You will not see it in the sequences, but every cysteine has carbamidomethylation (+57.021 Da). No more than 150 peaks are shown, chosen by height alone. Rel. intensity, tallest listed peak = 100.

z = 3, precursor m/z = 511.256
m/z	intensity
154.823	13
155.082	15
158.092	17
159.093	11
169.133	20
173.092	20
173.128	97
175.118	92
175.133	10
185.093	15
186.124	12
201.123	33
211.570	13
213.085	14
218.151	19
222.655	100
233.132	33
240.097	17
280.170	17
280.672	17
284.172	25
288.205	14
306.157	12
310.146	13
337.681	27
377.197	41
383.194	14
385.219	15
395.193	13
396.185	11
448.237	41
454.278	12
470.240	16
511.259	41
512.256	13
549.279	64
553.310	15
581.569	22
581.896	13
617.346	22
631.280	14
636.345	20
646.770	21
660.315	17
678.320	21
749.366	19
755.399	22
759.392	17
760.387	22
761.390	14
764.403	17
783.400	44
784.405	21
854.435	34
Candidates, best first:
1. LDRPATEAETAAMR [99%]
Modified residues: none | Matched intensity: 46% | Backbone bonds with an ion: 9 of 13
Fragment matches:
155.082 → int. AT-H2O
158.092 → y1-NH3
173.092 → int. AT
175.118 → y1
201.123 → a2
306.157 → y2
377.197 → y3
383.194 → b7-H2O++
385.219 → b3
448.237 → y4
511.259 → precursor+++
549.279 → y5
553.310 → b5
636.345 → b6-H2O
660.315 → y6-H2O
678.320 → y6
749.366 → y7
755.399 → a7
783.400 → b7
784.405 → b7 isotope
854.435 → b8

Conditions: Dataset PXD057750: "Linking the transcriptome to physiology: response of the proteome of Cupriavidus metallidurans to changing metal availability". The origin of the sample is Cupriavidus metallidurans CH34. Experimental condition: medium: Tris-buffered mineral salt medium with sodium gluconate. Proteolysis: trypsin. For these measurements the instrument was Orbitrap Exploris 480 and fragmentation was done by HCD.